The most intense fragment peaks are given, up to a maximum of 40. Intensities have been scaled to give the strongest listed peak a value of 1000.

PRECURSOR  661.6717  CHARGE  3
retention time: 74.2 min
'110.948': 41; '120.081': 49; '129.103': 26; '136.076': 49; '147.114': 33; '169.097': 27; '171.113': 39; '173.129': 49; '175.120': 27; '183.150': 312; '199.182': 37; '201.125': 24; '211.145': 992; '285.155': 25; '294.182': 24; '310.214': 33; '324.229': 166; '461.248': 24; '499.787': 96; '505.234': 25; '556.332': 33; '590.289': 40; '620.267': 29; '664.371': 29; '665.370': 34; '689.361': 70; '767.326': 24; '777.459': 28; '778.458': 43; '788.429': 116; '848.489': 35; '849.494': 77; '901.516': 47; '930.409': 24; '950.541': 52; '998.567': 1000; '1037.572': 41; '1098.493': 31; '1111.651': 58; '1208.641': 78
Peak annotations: 120.08 = Imm-F, 136.08 = Imm-Y, 173.13 = a2, 1098.49 = y9, 620.27 = y5, 175.12 = y1, 505.23 = y4, 201.13 = b2, 930.41 = y7
Top candidate: TVTNAVVTVPAYFN[+0.9840]DSQR (medium, 70%)

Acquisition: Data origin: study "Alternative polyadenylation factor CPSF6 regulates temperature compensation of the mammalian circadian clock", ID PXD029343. The analysed material came from Homo sapiens. The protease here was trypsin. Acquisition details: instrument Q Exactive HF, fragmentation HCD.